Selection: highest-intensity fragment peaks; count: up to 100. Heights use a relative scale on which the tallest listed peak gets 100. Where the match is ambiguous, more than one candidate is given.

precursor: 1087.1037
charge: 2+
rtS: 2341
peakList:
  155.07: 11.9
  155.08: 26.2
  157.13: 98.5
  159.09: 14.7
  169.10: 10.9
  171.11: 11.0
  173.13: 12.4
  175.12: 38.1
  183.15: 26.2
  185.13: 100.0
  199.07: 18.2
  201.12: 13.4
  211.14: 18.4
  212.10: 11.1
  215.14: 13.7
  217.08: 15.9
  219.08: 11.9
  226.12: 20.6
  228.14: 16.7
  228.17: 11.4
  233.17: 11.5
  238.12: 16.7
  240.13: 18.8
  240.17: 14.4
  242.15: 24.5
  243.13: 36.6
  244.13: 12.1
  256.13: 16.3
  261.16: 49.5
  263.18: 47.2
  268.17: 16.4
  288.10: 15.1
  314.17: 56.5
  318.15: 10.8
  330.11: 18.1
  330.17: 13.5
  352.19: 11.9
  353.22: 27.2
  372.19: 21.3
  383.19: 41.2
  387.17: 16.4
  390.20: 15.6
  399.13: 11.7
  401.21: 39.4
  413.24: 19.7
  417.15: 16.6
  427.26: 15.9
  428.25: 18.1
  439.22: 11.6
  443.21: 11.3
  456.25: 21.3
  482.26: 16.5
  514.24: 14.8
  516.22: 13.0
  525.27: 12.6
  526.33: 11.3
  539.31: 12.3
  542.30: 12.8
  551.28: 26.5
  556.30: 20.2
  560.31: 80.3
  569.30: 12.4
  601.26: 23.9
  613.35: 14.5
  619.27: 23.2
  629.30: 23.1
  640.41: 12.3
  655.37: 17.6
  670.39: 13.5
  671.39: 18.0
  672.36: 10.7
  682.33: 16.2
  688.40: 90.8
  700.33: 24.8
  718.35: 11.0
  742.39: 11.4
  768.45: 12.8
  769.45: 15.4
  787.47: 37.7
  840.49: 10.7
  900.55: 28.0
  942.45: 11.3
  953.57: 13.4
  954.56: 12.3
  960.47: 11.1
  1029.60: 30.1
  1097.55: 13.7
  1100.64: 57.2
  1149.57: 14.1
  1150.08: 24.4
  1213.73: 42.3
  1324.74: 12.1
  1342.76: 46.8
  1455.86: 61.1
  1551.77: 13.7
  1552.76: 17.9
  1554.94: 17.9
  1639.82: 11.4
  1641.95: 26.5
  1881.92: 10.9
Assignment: AIESMSVLELAELVKGLENK (90%)
PTMs: none; Elemental formula: C95H165N23O32S; Precursor error: +10.0 ppm; Intensity explained: 53%; Cleavages seen: 16 of 19; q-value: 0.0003; Protein match: Multifunctional fusion protein (rplJL, A0A0K2G9H7); Location: 194-213; Organism: Nitrospira moscoviensis; Neutral mass: 2172.193 Da; Residues whose order the peaks leave open: A1-I2, G16-L17, N19-K20
What each peak is:
261.16: y2
390.20: y3
560.31: y5
688.40: y6
787.47: y7
900.55: y8
1029.60: y9
1100.64: y10
1213.73: y11
1342.76: y12
1455.86: y13
1641.95: y15
185.13: b2
314.17: b3
401.21: b4
619.27: b6
718.35: b7
960.47: b9
244.13: y2-NH3
372.19: y3-H2O
542.30: y5-H2O
670.39: y6-H2O
383.19: b4-H2O
514.24: b5-H2O
601.26: b6-H2O
157.13: a2
171.11: internal GL
199.07: internal ES-H2O
217.08: internal ES
219.08: internal SM
228.17: internal VK
318.15: internal MSV
330.17: internal IES
413.24: internal AELV
427.26: internal LELA
428.25: internal KGLE
443.21: internal ELAE

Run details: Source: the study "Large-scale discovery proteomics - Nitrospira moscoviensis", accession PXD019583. The sample is from Nitrospira moscoviensis. The protease used was trypsin. The peptides were measured on Q Exactive.